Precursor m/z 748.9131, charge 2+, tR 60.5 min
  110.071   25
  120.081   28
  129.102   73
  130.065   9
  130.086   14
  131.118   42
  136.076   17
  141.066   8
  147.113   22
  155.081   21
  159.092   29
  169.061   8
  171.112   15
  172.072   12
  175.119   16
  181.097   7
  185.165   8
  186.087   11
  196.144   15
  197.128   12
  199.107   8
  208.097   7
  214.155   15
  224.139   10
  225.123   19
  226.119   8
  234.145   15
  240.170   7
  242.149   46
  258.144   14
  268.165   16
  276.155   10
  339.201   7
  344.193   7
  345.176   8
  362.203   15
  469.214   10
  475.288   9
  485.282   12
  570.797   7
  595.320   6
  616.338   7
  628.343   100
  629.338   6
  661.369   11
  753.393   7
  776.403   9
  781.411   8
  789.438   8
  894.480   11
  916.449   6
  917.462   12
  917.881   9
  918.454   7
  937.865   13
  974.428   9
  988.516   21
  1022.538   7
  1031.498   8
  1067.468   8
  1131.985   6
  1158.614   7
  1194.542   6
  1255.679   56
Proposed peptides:
- LQPGIAQQWIQSK [99%]
Modified residues: none
Formula: C68H109N19O19
Mass error: -2.0 ppm
Bonds covered: 8 of 12
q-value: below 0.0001
Taxon: Homo sapiens
Ion assignments:
628.343 → y11(2+)
129.102 → y1-H2O
1255.679 → y11
242.149 → b2
159.092 → imm(W)
147.113 → y1
988.516 → y8
155.081 → int PG
225.123 → b2-NH3
268.165 → int PGI
171.112 → int GI
234.145 → y2
362.203 → y3
214.155 → a2
130.086 → y1-NH3
661.369 → y5
224.139 → b2-H2O
475.288 → y4
345.176 → y3-NH3
226.119 → int QP
339.201 → b3
1158.614 → y10
1022.538 → b9
344.193 → y3-H2O
595.320 → int PGIAQQ

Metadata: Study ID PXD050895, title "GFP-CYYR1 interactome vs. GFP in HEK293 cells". Sample source (organism): Homo sapiens. Recorded for this sample: strain: HEK293; material: cell lysate; extract: GFP-Trap affinity pull-down. The proteins had been digested by trypsin. Instrument = Q Exactive HF-X; fragmentation = HCD.